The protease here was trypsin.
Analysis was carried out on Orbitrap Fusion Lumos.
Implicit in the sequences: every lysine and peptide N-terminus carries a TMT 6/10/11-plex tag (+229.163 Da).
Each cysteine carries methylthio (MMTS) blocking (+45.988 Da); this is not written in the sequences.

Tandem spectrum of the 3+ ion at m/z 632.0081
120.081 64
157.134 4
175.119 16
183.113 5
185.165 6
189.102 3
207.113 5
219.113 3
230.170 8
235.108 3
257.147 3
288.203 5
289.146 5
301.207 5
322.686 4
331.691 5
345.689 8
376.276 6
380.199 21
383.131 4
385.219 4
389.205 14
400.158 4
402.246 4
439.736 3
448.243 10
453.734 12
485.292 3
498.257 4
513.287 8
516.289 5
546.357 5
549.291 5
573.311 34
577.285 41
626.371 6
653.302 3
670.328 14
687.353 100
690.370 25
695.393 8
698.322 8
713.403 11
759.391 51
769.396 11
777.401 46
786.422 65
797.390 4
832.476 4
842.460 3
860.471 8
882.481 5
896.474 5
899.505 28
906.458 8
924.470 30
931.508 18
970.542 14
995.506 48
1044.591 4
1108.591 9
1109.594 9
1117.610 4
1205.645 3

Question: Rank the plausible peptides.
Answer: AM[Oxidation]ELSFALVNGNNIR
Probability: 99%

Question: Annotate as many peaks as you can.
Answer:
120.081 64 imm F
157.134 4 ?
175.119 16 y1
183.113 5 ?
185.165 6 ?
189.102 3 ?
207.113 5 int. SF-CO
219.113 3 int. FA
230.170 8 intact tag
235.108 3 int. SF
257.147 3 ?
288.203 5 y2
289.146 5 ?
301.207 5 b1
322.686 4 ?
331.691 5 ?
345.689 8 ?
376.276 6 ?
380.199 21 ?
383.131 4 ?
385.219 4 y3-NH3
389.205 14 ?
400.158 4 int. NGNN
402.246 4 y3
439.736 3 ?
448.243 10 b2
453.734 12 ?
485.292 3 ?
498.257 4 ?
513.287 8 b3-CH4SO
516.289 5 y4
546.357 5 ?
549.291 5 a3
573.311 34 y5
577.285 41 b3
626.371 6 b4-CH4SO
653.302 3 ?
670.328 14 y6-NH3
687.353 100 y6
690.370 25 b4
695.393 8 ?
698.322 8 ?
713.403 11 b5-CH4SO
759.391 51 b5-H2O
769.396 11 y7-NH3
777.401 46 b5
786.422 65 y7
797.390 4 ?
832.476 4 ?
842.460 3 ?
860.471 8 b6-CH4SO
882.481 5 y8-NH3
896.474 5 a6
899.505 28 y8
906.458 8 b6-H2O
924.470 30 b6
931.508 18 b7-CH4SO
970.542 14 y9
995.506 48 b7
1044.591 4 b8-CH4SO
1108.591 9 b8
1109.594 9 b8 isotope
1117.610 4 y10
1205.645 3 ?

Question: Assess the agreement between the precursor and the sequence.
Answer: From the calculated m/z, 632.0067, an error of +2.3 ppm follows.

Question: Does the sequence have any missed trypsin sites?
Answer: None were missed.